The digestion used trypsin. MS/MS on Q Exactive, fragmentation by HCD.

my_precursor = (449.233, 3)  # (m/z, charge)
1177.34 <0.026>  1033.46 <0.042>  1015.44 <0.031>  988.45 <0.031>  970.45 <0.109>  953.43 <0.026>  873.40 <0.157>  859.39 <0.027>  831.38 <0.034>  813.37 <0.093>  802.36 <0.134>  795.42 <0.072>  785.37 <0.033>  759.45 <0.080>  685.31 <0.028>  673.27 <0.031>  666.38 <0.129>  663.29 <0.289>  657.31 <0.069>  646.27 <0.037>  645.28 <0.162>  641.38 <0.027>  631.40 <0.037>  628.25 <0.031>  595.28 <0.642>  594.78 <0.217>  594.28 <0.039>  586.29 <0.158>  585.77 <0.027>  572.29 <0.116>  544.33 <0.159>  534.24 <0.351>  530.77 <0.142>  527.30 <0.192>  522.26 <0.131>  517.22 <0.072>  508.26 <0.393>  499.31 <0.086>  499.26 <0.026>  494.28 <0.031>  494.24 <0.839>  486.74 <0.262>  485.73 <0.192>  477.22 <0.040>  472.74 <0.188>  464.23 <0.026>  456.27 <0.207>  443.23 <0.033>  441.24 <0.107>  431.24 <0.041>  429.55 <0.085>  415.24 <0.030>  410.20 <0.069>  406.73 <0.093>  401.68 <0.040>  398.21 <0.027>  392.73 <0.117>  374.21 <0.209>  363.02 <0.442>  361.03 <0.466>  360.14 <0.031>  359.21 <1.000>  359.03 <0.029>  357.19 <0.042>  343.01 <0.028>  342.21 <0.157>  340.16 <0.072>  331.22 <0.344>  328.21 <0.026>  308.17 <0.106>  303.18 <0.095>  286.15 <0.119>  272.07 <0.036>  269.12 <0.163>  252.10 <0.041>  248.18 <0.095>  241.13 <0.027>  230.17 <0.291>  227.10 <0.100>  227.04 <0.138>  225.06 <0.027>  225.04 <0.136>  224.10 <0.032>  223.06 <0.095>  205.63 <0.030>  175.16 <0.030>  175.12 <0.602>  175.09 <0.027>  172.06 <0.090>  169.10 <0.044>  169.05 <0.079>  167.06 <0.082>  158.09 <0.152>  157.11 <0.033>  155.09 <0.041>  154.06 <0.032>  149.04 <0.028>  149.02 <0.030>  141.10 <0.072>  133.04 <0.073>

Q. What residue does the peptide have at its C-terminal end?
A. R, arginine.

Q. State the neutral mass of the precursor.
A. The calculation (m/z − 1.00728) × 3 returns 1344.677 Da.

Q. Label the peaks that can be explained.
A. 175.12 [y1 +R] | 303.18 [y2 +Q] | 374.21 [y3 +A] | 534.24 [y4 +C[+57.0215]] | 663.29 [y5 +E] | 410.20 [y6^2+ +R] | 494.24 [y8^2+ +PA] | 359.21 [b1 +[+229.1629]-E] | 456.27 [b2 +P] | 527.30 [b3 +A] | 342.21 [b4^2+ +R] | 406.73 [b5^2+ +E] | 486.74 [b6^2+ +C[+57.0215]] | 522.26 [b7^2+ +A] | 586.29 [b8^2+ +Q] | 157.11 [y1-H2O] | 158.09 [y1-NH3] | 286.15 [y2-NH3] | 357.19 [y3-NH3] | 517.22 [y4-NH3] | 645.28 [y5-H2O] | 802.36 [y6-NH3] | 401.68 [y6-NH3^2+] | 873.40 [y7-NH3] | 970.45 [y8-NH3] | 485.73 [y8-NH3^2+] | 666.38 [b4-NH3] | 795.42 [b5-NH3] | 398.21 [b5-NH3^2+] | 331.22 [a1] | 499.31 [a3] | 443.23 [prec-H2O^3+] | 141.10 [internal-PA-CO] | 169.10 [internal-PA] | 360.14 [internal-C[+57.0215]AQ] | 685.31 [internal-PAREC[+57.0215]A] | 133.04 [imm. C(cam)] | 230.17 [whole tag]

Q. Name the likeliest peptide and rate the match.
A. [+229.1629]-EPAREC[+57.0215]AQR, high

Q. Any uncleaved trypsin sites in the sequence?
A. 1, after R4.